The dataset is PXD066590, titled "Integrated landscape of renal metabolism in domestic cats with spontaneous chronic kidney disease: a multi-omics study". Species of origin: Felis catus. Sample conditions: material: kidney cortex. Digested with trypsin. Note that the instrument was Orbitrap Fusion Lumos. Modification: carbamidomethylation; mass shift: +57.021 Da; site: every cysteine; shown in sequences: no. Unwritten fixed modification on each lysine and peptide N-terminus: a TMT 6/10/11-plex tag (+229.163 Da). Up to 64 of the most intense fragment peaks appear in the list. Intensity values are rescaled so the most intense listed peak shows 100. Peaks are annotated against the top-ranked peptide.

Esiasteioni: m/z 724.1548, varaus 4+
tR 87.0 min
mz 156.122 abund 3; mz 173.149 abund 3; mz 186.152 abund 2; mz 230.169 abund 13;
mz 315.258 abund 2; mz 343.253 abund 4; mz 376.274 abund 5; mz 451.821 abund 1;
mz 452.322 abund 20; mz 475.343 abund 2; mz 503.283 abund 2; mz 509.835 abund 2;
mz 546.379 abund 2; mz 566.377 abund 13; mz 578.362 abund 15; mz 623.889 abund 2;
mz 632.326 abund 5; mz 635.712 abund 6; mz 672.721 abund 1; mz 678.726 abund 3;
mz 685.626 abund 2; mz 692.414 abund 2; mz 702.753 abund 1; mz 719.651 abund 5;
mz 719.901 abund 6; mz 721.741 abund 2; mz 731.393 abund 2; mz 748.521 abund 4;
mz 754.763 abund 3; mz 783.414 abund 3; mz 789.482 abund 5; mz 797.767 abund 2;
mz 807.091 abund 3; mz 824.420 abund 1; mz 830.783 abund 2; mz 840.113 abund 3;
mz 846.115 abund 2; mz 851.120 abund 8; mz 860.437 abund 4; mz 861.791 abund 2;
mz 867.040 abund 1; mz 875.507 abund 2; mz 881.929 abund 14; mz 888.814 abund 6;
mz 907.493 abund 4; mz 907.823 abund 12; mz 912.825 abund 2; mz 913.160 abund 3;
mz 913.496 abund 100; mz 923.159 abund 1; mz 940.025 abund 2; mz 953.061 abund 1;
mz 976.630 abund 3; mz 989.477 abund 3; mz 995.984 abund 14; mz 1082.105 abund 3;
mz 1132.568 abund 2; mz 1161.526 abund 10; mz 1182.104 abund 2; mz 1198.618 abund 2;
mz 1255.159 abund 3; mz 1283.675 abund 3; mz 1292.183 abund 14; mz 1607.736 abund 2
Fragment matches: y4^2+ (452.322); y9^3+ (578.362); b11^2+ (881.929); b13^2+ (995.984); whole tag (230.169); y6^2+ (566.377); b8 (1161.526); y16^3+ (851.120); y11^3+ (635.712); precursor-NH3^4+ (719.901); precursor-H2O^4+ (719.651); y1 (376.274); b3 (632.326); b5 (860.437); b1 (343.253); y12^3+ (678.726); b6 (989.477); b16^3+ (840.113); y14^3+ (754.763); b15^3+ (807.091); y13^2+ (1082.105); b14^3+ (783.414); b4 (731.393); y3 (546.379); y2 (475.343); y7^2+ (623.889); y5^2+ (509.835); b2 (503.283); a1 (315.258); y13^3+ (721.741); y9^2+ (867.040); y11^2+ (953.061); b10^2+ (824.420)
Possible peptides:
#1 LCEVEEGDKEDIDKAVK	0.99
Molecular formula: C114[13C]16H217N25[15N]4O41S
Precursor mass error: -0.9 ppm
Share of listed intensity explained: 48%
From protein: Aldehyde dehydrogenase domain-containing protein (ALDH1A1, A0ABI7Y9T4)
Neutral mass: 2892.590 Da
Stretches of unproven order: G7-D8, K9-E10